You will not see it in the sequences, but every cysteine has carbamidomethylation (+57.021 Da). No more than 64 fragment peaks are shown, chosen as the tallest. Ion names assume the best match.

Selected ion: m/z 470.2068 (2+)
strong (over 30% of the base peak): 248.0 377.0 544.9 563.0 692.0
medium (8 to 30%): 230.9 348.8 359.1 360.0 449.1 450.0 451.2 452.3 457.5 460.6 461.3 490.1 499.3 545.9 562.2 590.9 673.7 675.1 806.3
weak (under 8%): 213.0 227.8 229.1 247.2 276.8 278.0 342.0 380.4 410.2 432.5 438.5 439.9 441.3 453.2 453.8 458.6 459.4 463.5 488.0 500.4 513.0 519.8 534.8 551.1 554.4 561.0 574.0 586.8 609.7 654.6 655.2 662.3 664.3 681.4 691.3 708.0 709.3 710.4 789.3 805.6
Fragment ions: 563.0 = b5, 377.0 = y3, 692.0 = b6, 544.9 = b5-H2O, 248.0 = y2, 461.3 = p-H2O²⁺, 450.0 = b4, 490.1 = y4, 230.9 = y2-NH3, 348.8 = b3, 675.1 = b6-NH3, 590.9 = y5, 545.9 = b5-H2O M+1, 806.3 = b7, 278.0 = b2, 574.0 = y5-NH3
ID: YNATIEND
P(correct): 99%
PTMs: none
Chemical formula: C39H58N10O17
Calculated monoisotopic mass: 938.3981 Da
Error: +1.0 ppm
Cleavages seen: 6 of 7
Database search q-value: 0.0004
From protein: PTS system IIC component (Gat family) (C8U37_110108, A0A2T5IK24)
Taxon: Trichococcus patagoniensis
Measured neutral mass: 938.399 Da

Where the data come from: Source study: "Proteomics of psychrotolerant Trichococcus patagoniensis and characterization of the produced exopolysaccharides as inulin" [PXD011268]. Material from Trichococcus patagoniensis was analysed. Sample conditions: strain: DSM 18806T; material: cells; treatment: growth at 30 °C; extract: French press lysate, in-gel tryptic digest; fraction: gel slice c. Peptides were produced with trypsin as the protease. Note that the data were acquired on LTQ Orbitrap with CID fragmentation. Fragment tolerance: 0.5 m/z.